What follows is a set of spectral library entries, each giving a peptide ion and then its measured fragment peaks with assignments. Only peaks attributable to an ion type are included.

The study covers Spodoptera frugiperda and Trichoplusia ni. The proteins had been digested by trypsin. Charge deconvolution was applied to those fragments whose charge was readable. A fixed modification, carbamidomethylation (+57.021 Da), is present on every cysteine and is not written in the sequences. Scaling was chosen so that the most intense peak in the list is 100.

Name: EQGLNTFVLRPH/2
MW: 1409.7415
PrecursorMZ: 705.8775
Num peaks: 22
110.0716 37 H immonium
120.0809 43 F immonium
143.1179 26 int. GL-CO
156.0767 22 y1
171.1128 24 int. GL
216.0981 20 int. NT
235.1200 33 y2-H2O
240.0978 68 b2-H2O
241.0818 15 b2-NH3
253.1296 59 y2
258.1088 30 b2
297.1195 100 b3-H2O
315.1301 30 b3
409.2313 28 y3
522.3145 49 y4
621.3826 59 y5
768.4514 71 y6
869.4980 61 y7
966.5164 29 y8-NH3
983.5411 96 y8
1096.6158 15 y9
1153.6479 70 y10
Estimated probability: 0.99

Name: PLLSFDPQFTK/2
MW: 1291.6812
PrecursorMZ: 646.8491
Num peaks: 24
120.0810 44 F immonium
129.1023 10 y1-H2O
130.0863 7 y1-NH3
147.1127 12 y1
183.1492 100 a2
185.0918 7 int. DP-CO
201.1234 7 int. LS
211.1440 65 b2
213.0864 7 int. DP
226.1184 21 int. PQ
248.1608 5 y2
324.2283 7 b3
373.1869 13 int. PQF
395.2289 17 y3
463.2169 5 int. LSFD
474.2333 5 int. PQFT
602.3280 7 y5-H2O
620.3400 79 y5
673.3522 5 b6
735.3688 5 y6
882.4340 5 y7
969.4662 19 y8
1082.5524 19 y9
1195.6377 5 y10
Estimated probability: 0.99